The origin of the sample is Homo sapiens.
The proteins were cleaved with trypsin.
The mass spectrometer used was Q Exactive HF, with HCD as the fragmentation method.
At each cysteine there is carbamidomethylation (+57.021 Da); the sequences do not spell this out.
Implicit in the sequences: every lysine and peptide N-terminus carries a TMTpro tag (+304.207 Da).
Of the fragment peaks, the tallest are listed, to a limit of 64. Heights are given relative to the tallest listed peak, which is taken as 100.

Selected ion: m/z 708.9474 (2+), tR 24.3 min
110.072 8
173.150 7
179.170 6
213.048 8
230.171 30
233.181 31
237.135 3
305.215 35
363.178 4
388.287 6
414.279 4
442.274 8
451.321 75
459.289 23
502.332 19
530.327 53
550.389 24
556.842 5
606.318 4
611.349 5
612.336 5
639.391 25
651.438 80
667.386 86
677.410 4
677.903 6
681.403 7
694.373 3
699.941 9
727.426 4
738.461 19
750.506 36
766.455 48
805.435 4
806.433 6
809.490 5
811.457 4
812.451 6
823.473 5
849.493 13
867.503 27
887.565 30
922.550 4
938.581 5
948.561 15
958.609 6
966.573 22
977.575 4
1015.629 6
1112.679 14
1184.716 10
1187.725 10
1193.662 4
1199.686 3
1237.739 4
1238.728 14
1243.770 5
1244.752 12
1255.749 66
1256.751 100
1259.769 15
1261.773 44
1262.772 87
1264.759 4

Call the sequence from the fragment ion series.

The precursor ion (m/z 708.9474, charge 2+) has a neutral mass of 1415.880 Da.

y ions: C-terminus first, starting mass water plus a proton (19.018):
y1 451.321: +432.303 = K(+304.21)
y2 550.389: +99.068 = V
y3 651.438: +101.049 = T
y4 750.506: +99.068 = V
y5 887.565: +137.059 = H
y6 958.609: +71.044 = A
y7 1015.629: +57.020 = G
From the final y ion to the whole peptide (MH+): 401.26 = P with the terminal +304.21

b ions, from the N-terminus, starting at a proton (1.007):
b2 459.289: +458.282 = maybe G + P, after taking off the terminal +304.21; order not shown
b3 530.327: +71.038 = A
b4 667.386: +137.059 = H
b5 766.455: +99.069 = V
b6 867.503: +101.048 = T
b7 966.573: +99.070 = V
Final b -> MH+ less water: 432.30 = K(+304.21)

The sequence assigned to this spectrum is PGAHVTVK, and its computed mass is 1415.875 Da.

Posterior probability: 99%
Fragment ions: 110.072 immonium H, 237.135 internal-HV, 305.215 tag ion, 451.321 y1+, 459.289 b2+, 502.332 a3+, 530.327 b3+, 550.389 y2+, 639.391 a4+, 651.438 y3+, 667.386 b4+, 699.941 precursor-H2O++, 738.461 a5+, 750.506 y4+, 766.455 b5+, 849.493 b6-H2O+, 867.503 b6+, 887.565 y5+, 938.581 a7+, 948.561 b7-H2O+, 958.609 y6+, 966.573 b7+, 1015.629 y7+